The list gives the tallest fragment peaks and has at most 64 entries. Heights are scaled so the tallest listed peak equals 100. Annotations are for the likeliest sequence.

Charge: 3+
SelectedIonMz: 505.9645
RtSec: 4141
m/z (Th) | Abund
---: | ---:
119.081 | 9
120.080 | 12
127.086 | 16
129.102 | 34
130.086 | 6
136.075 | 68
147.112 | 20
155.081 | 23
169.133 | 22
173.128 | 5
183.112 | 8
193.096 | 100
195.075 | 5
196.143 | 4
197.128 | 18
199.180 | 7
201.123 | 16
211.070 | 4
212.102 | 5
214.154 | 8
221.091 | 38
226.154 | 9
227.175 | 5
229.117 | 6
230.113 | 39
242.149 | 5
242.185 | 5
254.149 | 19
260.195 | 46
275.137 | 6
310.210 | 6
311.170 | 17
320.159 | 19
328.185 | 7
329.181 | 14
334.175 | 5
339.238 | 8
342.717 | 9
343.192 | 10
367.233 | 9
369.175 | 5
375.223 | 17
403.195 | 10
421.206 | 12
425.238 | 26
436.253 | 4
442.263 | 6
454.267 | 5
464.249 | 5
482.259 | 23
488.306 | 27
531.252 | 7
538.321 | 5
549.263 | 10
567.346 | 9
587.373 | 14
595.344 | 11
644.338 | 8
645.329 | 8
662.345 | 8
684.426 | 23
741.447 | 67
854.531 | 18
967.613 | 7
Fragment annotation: int. GP-CO (127.086), y1-H2O (129.102), y1-NH3 (130.086), immonium Y (136.075), y1 (147.112), int. GP (155.081), int. PV-CO (169.133), int. VT-CO (173.128), int. VT-H2O (183.112), a2 (193.096), int. PV (197.128), int. II-CO (199.180), int. VT (201.123), int. TQ-H2O (212.102), int. QI-CO (214.154), b2 (221.091), int. II (227.175), int. LD (229.117), int. TQ (230.113), int. QI (242.149), y2-H2O (242.185), int. GPV (254.149), y2 (260.195), int. PVL (310.210), int. VTQ-H2O (311.170), b3 (320.159), int. VLD (328.185), int. VTQ (329.181), y6++ (342.717), int. IGPV (367.233), y3 (375.223), b4-H2O (403.195), b4 (421.206), int. PVLD (425.238), int. VTQI (442.263), y4 (488.306), b5-H2O (531.252), int. PVLDI (538.321), b5 (549.263), y5 (587.373), b6-H2O (644.338), b6 (662.345), y6 (684.426), y7 (741.447), y8 (854.531), y9 (967.613)
Proposed sequence: GYVTQIIGPVLDIK
Conf.: very high, 99%
PTMs: none | Chemical formula: C71H118N16O20 | Calculated mass: 1514.8708 Da | Explained intensity: 86% | From protein: ATP synthase subunit beta, chloroplastic (atpB, A0T0D2) | Protein positions: 9-22 | Species: Phaeodactylum tricornutum | Residues the ladder does not order: G1-Y2

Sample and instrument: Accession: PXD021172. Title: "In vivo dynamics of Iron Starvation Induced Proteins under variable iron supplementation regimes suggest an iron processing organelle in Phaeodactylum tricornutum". The material is from Phaeodactylum tricornutum. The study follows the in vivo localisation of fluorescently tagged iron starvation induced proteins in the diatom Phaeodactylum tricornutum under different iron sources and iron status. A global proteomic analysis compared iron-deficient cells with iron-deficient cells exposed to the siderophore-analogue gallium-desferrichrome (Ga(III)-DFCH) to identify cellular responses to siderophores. Recorded for this sample: material: cells. The proteins underwent trypsin digestion. MS used: Q Exactive Plus.